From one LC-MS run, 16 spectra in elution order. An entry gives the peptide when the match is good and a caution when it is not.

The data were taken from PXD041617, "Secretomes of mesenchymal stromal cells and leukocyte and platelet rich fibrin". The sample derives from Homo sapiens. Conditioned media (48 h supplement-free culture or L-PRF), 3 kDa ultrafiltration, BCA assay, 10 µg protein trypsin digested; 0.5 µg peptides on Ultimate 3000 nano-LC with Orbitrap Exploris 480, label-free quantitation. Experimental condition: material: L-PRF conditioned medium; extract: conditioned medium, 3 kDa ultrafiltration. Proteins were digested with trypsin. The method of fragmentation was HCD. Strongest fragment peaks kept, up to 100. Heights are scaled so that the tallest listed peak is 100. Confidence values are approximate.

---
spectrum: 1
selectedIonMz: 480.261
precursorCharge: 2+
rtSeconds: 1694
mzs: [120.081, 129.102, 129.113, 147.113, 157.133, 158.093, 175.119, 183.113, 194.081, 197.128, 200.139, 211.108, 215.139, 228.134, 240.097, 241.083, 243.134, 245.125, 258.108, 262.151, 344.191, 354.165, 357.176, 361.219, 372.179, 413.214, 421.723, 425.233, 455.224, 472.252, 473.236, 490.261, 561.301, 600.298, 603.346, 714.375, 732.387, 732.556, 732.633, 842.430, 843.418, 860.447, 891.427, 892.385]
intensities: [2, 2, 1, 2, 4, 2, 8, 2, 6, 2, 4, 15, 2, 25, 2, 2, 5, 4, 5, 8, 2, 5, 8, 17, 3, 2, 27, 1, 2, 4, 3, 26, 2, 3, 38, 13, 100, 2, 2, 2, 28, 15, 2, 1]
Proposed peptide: VQEIEVSR
Assignment confidence: confident, 99%
Molecular formula: C40H70N12O15
Calculated mass: 958.5084 Da
Termini: one end was not made by the enzyme
Peak identities: 129.11 -> immonium R; 158.09 -> y1-NH3; 175.12 -> y1; 200.14 -> a2; 211.11 -> b2-NH3; 215.14 -> internal EI-CO; 228.13 -> b2; 240.10 -> internal QE-H2O; 243.13 -> internal EI; 245.13 -> y2-NH3; 258.11 -> internal QE; 262.15 -> y2; 344.19 -> y3-NH3; 357.18 -> b3; 361.22 -> y3; 421.72 -> y7-H2O 2+; 472.25 -> y4-H2O; 473.24 -> y4-NH3; 490.26 -> y4; 603.35 -> y5; 714.38 -> y6-H2O; 732.39 -> y6; 842.43 -> y7-H2O; 843.42 -> y7-NH3; 860.45 -> y7

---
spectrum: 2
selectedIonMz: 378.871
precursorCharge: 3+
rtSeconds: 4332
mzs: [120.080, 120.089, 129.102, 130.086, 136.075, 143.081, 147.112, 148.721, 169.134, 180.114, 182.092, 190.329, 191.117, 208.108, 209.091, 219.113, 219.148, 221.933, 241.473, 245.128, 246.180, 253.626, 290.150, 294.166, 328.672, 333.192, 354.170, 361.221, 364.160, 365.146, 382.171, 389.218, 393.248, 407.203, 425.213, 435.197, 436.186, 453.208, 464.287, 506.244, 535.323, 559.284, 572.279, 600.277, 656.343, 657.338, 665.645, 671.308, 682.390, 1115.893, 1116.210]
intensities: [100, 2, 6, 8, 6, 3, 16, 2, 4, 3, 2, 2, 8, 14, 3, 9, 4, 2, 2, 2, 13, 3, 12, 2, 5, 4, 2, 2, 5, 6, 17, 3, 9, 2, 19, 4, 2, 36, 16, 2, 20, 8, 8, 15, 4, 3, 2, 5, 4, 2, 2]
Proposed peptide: QPSS[Dehydrated]AFAAFVK
Assignment confidence: possible, 50%
Competing matches: QPS[Dehydrated]SAFAAFVK - unlikely, 35%
Localization is not certain.
Organism: Homo sapiens
Peak identities for the leading candidate: 120.08 -> immonium F; 129.10 -> y1-H2O; 130.09 -> y1-NH3; 143.08 -> internal AA; 147.11 -> y1; 191.12 -> internal AF-CO; 208.11 -> b2-H2O; 209.09 -> b2-NH3; 219.11 -> internal AF; 246.18 -> y2; 290.15 -> internal AFA; 364.16 -> b4-H2O; 365.15 -> b4-NH3; 382.17 -> b4; 389.22 -> internal AAFV; 393.25 -> y3; 425.21 -> a5; 435.20 -> b5-H2O; 436.19 -> b5-NH3; 453.21 -> b5; 464.29 -> y4; 535.32 -> y5; 572.28 -> a6; 600.28 -> b6; 671.31 -> b7; 682.39 -> y6

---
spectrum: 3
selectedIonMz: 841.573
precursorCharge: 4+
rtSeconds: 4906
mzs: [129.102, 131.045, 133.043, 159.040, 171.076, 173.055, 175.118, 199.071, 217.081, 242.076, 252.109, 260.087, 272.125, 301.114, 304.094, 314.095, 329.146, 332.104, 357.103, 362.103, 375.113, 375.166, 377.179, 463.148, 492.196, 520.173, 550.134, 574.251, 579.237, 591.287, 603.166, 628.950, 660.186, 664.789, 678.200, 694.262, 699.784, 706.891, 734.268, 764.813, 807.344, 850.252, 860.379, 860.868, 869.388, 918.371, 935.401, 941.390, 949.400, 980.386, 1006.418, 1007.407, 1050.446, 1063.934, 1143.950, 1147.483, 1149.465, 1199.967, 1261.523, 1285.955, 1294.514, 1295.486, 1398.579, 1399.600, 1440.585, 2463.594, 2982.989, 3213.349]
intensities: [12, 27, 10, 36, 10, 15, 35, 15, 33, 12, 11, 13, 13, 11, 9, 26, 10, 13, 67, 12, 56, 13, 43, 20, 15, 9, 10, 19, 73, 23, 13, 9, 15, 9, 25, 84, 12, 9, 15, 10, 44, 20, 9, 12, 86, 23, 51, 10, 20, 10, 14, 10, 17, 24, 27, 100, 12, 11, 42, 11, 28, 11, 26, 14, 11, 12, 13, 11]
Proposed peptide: [Carbamyl]-DTDMDGVGDQC[Carbamidomethyl]DNC[Carbamidomethyl]PLEHNPDQLDSDSDR
Assignment confidence: probable, 90%
Molecular formula: C128H195N41O60S3
Calculated mass: 3362.2630 Da
Organism: Homo sapiens
Peak identities: 131.05 -> a1; 133.04 -> immonium C(cam); 159.04 -> b1; 173.06 -> internal DG; 175.12 -> y1; 199.07 -> internal TD-H2O; 217.08 -> internal TD; 242.08 -> b2-H2O; 252.11 -> internal HN; 260.09 -> b2; 272.13 -> internal DGV; 301.11 -> internal GDQ; 304.09 -> internal MDG; 329.15 -> internal DGVG; 357.10 -> b3-H2O; 362.10 -> internal DMD; 375.11 -> b3; 377.18 -> y3; 463.15 -> internal TDMD; 550.13 -> internal C[Carbamidomethyl]DNC[Carbamidomethyl]; 574.25 -> y10 2+; 579.24 -> y5; 591.29 -> internal PLEHN; 603.17 -> b5-H2O; 660.19 -> b6-H2O; 678.20 -> b6; 694.26 -> y6; 807.34 -> y7; 860.38 -> y15-H2O 2+; 860.87 -> y15-NH3 2+; 869.39 -> y15 2+; 918.37 -> y8-NH3; 935.40 -> y8; 949.40 -> y16 2+; 1006.42 -> y17 2+; 1063.93 -> y18 2+; 1143.95 -> y19 2+; 1147.48 -> y10; 1261.52 -> y11; 1398.58 -> y12

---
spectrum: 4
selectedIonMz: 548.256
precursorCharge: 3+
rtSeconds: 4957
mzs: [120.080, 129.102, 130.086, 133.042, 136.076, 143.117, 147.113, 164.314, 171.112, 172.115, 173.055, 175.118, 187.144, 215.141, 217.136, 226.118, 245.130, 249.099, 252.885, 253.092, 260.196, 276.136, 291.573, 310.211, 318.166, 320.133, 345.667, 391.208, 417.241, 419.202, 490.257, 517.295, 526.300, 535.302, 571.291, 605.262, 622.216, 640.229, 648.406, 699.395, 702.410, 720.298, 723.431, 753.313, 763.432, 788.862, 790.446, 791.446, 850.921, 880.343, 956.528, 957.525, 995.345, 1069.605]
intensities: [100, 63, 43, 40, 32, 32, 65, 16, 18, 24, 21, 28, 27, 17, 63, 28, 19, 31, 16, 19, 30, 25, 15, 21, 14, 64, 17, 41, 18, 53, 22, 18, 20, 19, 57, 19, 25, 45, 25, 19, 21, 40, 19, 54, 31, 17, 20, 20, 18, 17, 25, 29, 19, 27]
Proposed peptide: [Glu->pyro-Glu]-EHAVEGDC[Carbamidomethyl]DFQLLK
Assignment confidence: likely, 70%
Peak identities: 120.08 -> immonium F; 129.10 -> y1-H2O; 130.09 -> y1-NH3; 133.04 -> immonium C(cam); 147.11 -> y1; 187.14 -> y3 2+; 249.10 -> b2; 260.20 -> y2; 320.13 -> b3; 391.21 -> a4; 419.20 -> b4; 605.26 -> b6; 648.41 -> y5; 720.30 -> b7; 763.43 -> y6; 995.35 -> b9

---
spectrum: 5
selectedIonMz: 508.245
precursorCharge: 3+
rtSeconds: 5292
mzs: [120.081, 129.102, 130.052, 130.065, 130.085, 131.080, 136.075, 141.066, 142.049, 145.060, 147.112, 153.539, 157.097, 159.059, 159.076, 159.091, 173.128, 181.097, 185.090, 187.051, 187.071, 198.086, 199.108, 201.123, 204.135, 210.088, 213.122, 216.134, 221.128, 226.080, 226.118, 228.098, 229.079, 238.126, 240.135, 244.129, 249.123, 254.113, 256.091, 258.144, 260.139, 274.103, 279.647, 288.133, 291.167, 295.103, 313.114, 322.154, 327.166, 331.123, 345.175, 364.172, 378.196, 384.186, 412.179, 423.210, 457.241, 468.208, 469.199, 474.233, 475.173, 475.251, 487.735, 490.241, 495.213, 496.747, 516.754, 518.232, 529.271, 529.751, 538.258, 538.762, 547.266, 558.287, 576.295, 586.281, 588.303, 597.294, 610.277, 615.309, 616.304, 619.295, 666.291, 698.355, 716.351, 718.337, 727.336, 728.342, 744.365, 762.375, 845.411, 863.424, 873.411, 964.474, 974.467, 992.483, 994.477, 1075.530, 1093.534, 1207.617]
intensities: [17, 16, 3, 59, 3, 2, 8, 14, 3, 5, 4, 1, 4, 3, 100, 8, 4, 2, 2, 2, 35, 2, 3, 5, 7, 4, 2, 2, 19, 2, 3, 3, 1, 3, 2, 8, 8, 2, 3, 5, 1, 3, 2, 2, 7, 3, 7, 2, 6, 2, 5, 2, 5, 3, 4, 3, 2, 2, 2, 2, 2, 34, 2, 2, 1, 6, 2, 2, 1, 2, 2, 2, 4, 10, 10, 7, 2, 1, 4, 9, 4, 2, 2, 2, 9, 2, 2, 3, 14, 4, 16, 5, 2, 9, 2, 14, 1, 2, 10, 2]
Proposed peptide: no confident match

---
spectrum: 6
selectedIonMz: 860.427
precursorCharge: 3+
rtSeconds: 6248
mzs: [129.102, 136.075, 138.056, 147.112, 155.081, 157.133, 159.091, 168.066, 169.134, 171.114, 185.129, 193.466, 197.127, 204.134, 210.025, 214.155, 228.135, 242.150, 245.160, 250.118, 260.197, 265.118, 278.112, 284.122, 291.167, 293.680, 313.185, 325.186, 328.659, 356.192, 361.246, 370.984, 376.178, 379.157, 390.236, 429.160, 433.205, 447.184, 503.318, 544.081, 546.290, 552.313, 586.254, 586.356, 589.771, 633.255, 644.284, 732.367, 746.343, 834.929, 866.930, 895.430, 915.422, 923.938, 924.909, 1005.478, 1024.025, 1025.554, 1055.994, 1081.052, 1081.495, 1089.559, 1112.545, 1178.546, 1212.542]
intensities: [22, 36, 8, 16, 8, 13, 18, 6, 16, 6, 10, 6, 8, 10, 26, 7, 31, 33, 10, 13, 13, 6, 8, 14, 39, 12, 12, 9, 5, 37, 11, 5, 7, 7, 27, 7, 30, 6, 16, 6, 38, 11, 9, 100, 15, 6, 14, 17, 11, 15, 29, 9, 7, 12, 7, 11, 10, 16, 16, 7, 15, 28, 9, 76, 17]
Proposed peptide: [Carbamyl]-AIQLTYNPDESSKPNM[Oxidation]IDAATLK
Assignment confidence: likely, 80%
Peak identities: 129.10 -> y1-H2O; 136.08 -> immonium Y; 147.11 -> y1; 228.14 -> b2; 260.20 -> y2; 313.19 -> internal SKP; 356.19 -> b3; 361.25 -> y3; 429.16 -> internal PDES; 503.32 -> y5; 552.31 -> b5-H2O; 644.28 -> internal PDESSK; 834.93 -> y16-CH4SO 2+; 866.93 -> y16 2+; 915.42 -> y17-NH3 2+; 923.94 -> y17 2+; 924.91 -> b16 2+; 1005.48 -> y18 2+; 1025.55 -> y10-CH4SO; 1055.99 -> y19 2+; 1089.56 -> y10; 1112.55 -> y20 2+

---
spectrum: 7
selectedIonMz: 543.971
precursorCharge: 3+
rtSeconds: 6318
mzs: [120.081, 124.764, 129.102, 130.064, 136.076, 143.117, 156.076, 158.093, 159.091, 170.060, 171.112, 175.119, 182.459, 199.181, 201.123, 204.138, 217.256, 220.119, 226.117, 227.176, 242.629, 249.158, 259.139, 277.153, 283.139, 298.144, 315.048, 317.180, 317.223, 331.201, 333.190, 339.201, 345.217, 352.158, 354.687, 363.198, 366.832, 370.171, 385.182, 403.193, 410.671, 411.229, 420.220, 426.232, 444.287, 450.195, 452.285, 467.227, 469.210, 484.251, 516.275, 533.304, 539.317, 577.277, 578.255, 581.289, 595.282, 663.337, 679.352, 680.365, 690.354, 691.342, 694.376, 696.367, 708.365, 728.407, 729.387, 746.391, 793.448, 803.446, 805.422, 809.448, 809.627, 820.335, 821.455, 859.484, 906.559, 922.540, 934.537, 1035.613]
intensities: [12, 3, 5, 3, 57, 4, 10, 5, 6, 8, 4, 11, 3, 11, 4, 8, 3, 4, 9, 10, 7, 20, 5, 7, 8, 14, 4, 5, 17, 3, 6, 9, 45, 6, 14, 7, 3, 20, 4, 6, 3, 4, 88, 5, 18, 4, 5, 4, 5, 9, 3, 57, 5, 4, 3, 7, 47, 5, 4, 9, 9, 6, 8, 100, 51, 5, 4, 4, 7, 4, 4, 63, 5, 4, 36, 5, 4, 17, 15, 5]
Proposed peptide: unknown

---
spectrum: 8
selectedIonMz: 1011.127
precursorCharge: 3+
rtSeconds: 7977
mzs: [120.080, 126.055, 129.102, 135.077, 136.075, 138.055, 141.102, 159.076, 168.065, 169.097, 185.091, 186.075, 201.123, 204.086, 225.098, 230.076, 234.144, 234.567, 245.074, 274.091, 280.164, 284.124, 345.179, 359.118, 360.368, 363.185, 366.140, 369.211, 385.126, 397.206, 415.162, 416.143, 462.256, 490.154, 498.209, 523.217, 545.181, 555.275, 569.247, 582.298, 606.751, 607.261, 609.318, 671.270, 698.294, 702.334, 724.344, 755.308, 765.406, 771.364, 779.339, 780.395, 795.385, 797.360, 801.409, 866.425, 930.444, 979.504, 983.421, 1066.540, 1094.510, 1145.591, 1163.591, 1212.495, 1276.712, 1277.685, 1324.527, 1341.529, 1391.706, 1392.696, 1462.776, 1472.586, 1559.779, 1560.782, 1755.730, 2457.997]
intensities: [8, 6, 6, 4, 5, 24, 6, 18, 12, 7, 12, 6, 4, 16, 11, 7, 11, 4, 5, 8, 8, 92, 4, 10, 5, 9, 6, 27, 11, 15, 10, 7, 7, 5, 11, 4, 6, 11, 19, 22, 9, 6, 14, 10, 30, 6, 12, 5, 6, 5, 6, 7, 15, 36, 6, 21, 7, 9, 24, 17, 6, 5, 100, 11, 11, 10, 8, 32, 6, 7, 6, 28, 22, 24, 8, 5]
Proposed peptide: SHC[Carbamidomethyl]IAEVE[Carbamidomethyl]NDEMPADLPSLAADFVESK
Assignment confidence: likely, 75%
Peak identities: 120.08 -> immonium F; 129.10 -> y1-H2O; 141.10 -> internal PA-CO; 169.10 -> internal PA; 185.09 -> internal PS; 201.12 -> internal SL; 225.10 -> b2; 230.08 -> internal ND; 234.14 -> y2; 245.07 -> internal DE; 284.12 -> internal PAD; 345.18 -> y3-H2O; 359.12 -> internal NDE; 363.19 -> y3; 369.21 -> internal PSLA; 385.13 -> b3; 397.21 -> internal PADL; 415.16 -> internal MPAD; 416.14 -> internal E[Carbamidomethyl]ND; 462.26 -> y4; 498.21 -> b4; 545.18 -> internal E[Carbamidomethyl]NDE; 555.28 -> internal PSLAAD; 569.25 -> b5; 582.30 -> y11 2+; 606.75 -> b10 2+; 609.32 -> y5; 671.27 -> b11 2+; 698.29 -> b6; 724.34 -> y6; 779.34 -> b7-H2O; 780.40 -> y15 2+; 795.39 -> y7; 797.36 -> b7; 866.43 -> y8; 979.50 -> y9; 983.42 -> b8; 1066.54 -> y10; 1145.59 -> y11-H2O; 1163.59 -> y11; 1212.50 -> b10; 1324.53 -> b11-NH3; 1341.53 -> b11; 1391.71 -> y13; 1472.59 -> b12; 1559.78 -> y15; 1560.78 -> y15 isotope

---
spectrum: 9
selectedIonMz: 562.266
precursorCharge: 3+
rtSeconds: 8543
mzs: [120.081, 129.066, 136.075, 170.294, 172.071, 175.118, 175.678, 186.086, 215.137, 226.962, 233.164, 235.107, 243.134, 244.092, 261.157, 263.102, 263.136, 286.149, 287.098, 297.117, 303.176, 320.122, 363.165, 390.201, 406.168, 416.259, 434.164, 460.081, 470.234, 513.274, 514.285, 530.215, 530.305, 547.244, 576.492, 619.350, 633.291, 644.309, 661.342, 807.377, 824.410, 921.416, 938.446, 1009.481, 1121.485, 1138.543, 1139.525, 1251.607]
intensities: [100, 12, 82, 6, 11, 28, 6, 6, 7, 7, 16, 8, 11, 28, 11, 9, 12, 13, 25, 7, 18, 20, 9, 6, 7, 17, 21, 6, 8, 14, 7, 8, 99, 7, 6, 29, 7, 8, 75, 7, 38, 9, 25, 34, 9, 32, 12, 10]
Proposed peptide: [Carbamyl]-AGDFLEANYMNLQR
Assignment confidence: probable, 85%
Molecular formula: C72H109N21O24S
Calculated mass: 1683.7675 Da
Organism: Homo sapiens
Peak identities: 120.08 -> immonium F; 136.08 -> immonium Y; 172.07 -> b2; 175.12 -> y1; 186.09 -> internal AN; 215.14 -> internal LE-CO; 233.16 -> internal FL-CO; 235.11 -> internal DF-CO; 243.13 -> internal LE; 261.16 -> internal FL; 263.10 -> internal DF; 286.15 -> y2-NH3; 287.10 -> b3; 303.18 -> y2; 320.12 -> internal GDF; 390.20 -> internal FLE; 406.17 -> a4; 416.26 -> y3; 434.16 -> b4; 513.27 -> y4-NH3; 530.31 -> y4; 547.24 -> b5; 644.31 -> y5-NH3; 661.34 -> y5; 807.38 -> y6-NH3; 824.41 -> y6; 921.42 -> y7-NH3; 938.45 -> y7; 1009.48 -> y8; 1121.49 -> y9-NH3; 1251.61 -> y10

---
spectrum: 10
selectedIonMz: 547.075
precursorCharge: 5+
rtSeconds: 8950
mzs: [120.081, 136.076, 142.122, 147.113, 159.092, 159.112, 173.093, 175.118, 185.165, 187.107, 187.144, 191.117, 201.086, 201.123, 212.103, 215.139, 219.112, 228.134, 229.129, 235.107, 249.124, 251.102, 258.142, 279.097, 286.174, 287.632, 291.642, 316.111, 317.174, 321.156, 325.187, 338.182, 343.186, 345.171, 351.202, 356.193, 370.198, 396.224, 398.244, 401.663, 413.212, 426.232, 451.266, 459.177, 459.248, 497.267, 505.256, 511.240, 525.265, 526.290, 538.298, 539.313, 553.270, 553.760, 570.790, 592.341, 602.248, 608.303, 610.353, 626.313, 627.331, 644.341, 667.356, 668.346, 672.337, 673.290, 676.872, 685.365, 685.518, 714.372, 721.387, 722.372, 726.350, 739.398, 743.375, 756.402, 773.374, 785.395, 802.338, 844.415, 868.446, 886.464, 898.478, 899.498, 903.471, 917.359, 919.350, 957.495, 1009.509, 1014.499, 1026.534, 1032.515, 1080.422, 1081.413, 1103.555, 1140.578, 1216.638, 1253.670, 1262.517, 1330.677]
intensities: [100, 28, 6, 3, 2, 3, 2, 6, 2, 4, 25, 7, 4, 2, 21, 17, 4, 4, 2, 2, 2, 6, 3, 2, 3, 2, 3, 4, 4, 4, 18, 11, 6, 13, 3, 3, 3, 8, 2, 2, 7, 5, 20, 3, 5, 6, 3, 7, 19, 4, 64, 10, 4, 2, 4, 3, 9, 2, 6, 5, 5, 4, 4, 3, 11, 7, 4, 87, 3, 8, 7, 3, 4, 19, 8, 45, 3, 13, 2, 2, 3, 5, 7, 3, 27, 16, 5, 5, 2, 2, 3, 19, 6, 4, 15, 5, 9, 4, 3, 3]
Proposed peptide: [Carbamidomethyl]-RMPC[Carbamidomethyl]AEDYLSVVLNQLC[Carbamidomethyl]VLHEK
Assignment confidence: likely, 70%
Peak identities: 136.08 -> immonium Y; 147.11 -> y1; 258.14 -> y2-H2O; 317.17 -> a2; 345.17 -> b2; 401.66 -> b6 2+; 413.21 -> y3; 459.18 -> b7 2+; 505.26 -> y8-NH3 2+; 526.29 -> y4; 570.79 -> y9 2+; 602.25 -> b4; 627.33 -> y10 2+; 668.35 -> y11-NH3 2+; 673.29 -> b5; 676.87 -> y11 2+; 785.40 -> y6; 802.34 -> b6; 844.42 -> b14-H2O 2+; 898.48 -> y7; 899.50 -> y15-NH3 2+; 917.36 -> b7; 1009.51 -> y8-NH3; 1026.53 -> y8; 1080.42 -> b8; 1140.58 -> y9; 1253.67 -> y10; 1262.52 -> b10-H2O

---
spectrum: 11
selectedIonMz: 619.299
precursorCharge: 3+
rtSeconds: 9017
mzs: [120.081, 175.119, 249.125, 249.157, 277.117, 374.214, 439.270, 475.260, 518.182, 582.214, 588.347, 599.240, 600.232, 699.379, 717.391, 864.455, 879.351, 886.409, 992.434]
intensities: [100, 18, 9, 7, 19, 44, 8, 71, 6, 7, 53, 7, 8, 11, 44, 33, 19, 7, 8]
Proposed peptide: SGGDNSVFDIFELTGAAR
Assignment confidence: probable, 90%
Molecular formula: C80H122N22O29
Calculated mass: 1854.8748 Da
Organism: Homo sapiens
Termini: one end was not made by the enzyme
Peak identities: 120.08 -> immonium F; 175.12 -> y1; 249.13 -> internal FE-CO; 277.12 -> internal FE; 374.21 -> y4; 475.26 -> y5; 518.18 -> b6; 588.35 -> y6; 599.24 -> b7-H2O; 600.23 -> b7-NH3; 699.38 -> y7-H2O; 717.39 -> y7; 864.46 -> y8; 879.35 -> b9; 992.43 -> b10

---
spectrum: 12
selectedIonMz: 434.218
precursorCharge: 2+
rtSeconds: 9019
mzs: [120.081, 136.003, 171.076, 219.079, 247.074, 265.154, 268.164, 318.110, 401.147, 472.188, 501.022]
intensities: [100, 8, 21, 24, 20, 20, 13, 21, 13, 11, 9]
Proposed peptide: DMALTAFV
Assignment confidence: possible, 40%
Peak identities: 120.08 -> immonium F; 219.08 -> a2; 247.07 -> b2; 265.15 -> y2; 318.11 -> b3

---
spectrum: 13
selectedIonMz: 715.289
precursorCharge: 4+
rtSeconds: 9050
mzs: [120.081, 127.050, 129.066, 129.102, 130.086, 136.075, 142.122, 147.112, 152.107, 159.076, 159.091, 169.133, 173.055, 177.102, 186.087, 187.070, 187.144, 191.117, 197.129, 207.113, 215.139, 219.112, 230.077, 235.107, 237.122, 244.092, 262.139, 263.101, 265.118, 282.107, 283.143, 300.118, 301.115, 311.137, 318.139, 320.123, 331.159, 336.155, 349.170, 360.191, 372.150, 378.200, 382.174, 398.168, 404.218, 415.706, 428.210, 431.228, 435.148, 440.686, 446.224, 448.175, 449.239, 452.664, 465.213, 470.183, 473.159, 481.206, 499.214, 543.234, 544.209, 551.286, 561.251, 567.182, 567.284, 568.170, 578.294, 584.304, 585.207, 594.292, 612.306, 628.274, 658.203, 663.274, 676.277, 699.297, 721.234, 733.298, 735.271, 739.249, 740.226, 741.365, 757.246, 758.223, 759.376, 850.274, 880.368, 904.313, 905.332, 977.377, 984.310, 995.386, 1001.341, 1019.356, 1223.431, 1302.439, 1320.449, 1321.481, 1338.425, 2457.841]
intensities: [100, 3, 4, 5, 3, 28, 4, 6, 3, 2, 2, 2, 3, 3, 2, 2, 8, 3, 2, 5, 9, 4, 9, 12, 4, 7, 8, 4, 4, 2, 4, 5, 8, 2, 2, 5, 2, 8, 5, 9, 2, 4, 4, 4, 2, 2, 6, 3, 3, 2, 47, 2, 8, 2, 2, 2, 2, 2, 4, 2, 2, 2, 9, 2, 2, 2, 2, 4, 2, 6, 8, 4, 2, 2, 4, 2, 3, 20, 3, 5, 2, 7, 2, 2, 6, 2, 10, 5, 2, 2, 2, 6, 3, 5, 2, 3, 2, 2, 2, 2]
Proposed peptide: LTYAYFAGGDAGDAFDGFDFGDDPSDK, carrying an aluminium ion in place of three protons (+23.958 Da) at an undetermined site
Assignment confidence: probable, 90%
Organism: Homo sapiens
Peak identities: 120.08 -> immonium F; 129.07 -> internal AG; 129.10 -> y1-H2O; 130.09 -> y1-NH3; 136.08 -> immonium Y; 147.11 -> y1; 159.08 -> internal DA-CO; 173.06 -> internal GD; 186.09 -> internal AGG; 187.07 -> internal DA; 187.14 -> a2; 191.12 -> internal FA-CO; 197.13 -> b2-H2O; 207.11 -> internal YA-CO; 215.14 -> b2; 219.11 -> internal FA; 230.08 -> internal GGD; 235.11 -> internal YA; 237.12 -> internal TY-CO; 244.09 -> internal GDA; 262.14 -> y2; 263.10 -> internal FD; 265.12 -> internal TY; 282.11 -> internal DPS-H2O; 283.14 -> internal YF-CO; 300.12 -> internal DPS; 301.12 -> internal AGGD; 311.14 -> internal YF; 320.12 -> internal FDG; 331.16 -> y3-H2O; 336.16 -> internal TYA; 349.17 -> y3; 360.19 -> b3-H2O; 378.20 -> b3; 382.17 -> internal AYF; 398.17 -> internal YAY; 428.21 -> y4-H2O; 431.23 -> b4-H2O; 435.15 -> internal FGDD; 440.69 -> y8 2+; 446.22 -> y4; 449.24 -> b4; 543.23 -> y5-H2O; 561.25 -> y5; 584.30 -> a5; 594.29 -> b5-H2O; 612.31 -> b5; 676.28 -> y6; 733.30 -> y7; 741.37 -> b6-H2O; 759.38 -> b6; 880.37 -> y8; 1001.34 -> y9-H2O; 1019.36 -> y9; 1223.43 -> y11; 1320.45 -> y12-H2O

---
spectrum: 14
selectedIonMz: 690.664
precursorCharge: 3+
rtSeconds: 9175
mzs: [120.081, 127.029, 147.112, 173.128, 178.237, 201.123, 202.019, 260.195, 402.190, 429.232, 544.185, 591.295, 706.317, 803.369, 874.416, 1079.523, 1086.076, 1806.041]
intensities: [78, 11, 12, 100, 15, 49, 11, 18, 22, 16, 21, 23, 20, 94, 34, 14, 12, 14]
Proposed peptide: SILDISMMTGFAPDTDDLK
Assignment confidence: probable, 90%
Molecular formula: C89H144N20O32S2
Calculated mass: 2068.9697 Da
Organism: Homo sapiens
Termini: one end was not made by the enzyme
Peak identities: 120.08 -> immonium F; 147.11 -> y1; 173.13 -> a2; 201.12 -> b2; 260.20 -> y2; 402.19 -> y7 2+; 429.23 -> b4; 544.19 -> internal PDTDD; 591.30 -> y5; 706.32 -> y6; 803.37 -> y7; 874.42 -> y8

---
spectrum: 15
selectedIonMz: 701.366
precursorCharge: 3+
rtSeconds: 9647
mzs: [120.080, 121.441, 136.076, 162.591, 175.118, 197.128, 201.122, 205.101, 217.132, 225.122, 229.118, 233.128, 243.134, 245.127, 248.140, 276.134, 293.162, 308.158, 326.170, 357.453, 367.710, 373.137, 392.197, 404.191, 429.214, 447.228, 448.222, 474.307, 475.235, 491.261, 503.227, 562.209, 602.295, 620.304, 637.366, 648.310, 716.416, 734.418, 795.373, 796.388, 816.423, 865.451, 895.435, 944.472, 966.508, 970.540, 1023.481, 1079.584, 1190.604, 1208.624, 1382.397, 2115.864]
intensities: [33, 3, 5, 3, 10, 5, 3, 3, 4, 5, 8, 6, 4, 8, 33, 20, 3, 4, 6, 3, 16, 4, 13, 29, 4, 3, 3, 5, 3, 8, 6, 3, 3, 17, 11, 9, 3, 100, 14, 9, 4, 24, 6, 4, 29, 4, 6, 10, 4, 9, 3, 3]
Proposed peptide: [Carbamidomethyl]-AFQPFFVELTMPYSVIR
Assignment confidence: likely, 75%
Peak identities: 120.08 -> immonium F; 136.08 -> immonium Y; 175.12 -> y1; 201.12 -> internal VE-CO; 217.13 -> internal PF-CO; 225.12 -> internal EL-H2O; 229.12 -> internal VE; 243.13 -> internal EL; 245.13 -> internal PF; 248.14 -> a2; 276.13 -> b2; 367.71 -> y6 2+; 392.20 -> internal PFF; 404.19 -> b3; 474.31 -> y4; 475.24 -> y8-NH3 2+; 491.26 -> internal PFFV; 620.30 -> internal PFFVE; 637.37 -> y5; 648.31 -> b5; 716.42 -> y6-H2O; 734.42 -> y6; 795.37 -> b6; 865.45 -> y7; 966.51 -> y8; 1023.48 -> b8; 1079.58 -> y9; 1190.60 -> y10-H2O; 1208.62 -> y10

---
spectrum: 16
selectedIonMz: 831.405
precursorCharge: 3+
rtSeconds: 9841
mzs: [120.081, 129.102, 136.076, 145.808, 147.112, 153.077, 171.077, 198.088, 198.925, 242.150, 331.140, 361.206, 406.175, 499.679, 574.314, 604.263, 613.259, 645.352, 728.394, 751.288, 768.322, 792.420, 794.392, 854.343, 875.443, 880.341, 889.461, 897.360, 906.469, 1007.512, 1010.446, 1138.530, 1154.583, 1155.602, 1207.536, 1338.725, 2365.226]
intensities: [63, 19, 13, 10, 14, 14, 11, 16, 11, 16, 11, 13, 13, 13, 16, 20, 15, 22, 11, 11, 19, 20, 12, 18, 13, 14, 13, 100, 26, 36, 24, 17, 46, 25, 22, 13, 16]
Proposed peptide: [Carbamyl]-HELTDEELQSLFTNFANVVDK
Assignment confidence: likely, 70%
Peak identities: 120.08 -> immonium F; 129.10 -> y1-H2O; 147.11 -> y1; 153.08 -> a1; 242.15 -> internal LQ; 361.21 -> y3; 574.31 -> y5; 604.26 -> b10-H2O 2+; 613.26 -> b10 2+; 645.35 -> y6; 768.32 -> b6; 792.42 -> y7; 897.36 -> b7; 906.47 -> y8; 1007.51 -> y9; 1010.45 -> b8; 1154.58 -> y10; 1207.54 -> b10-H2O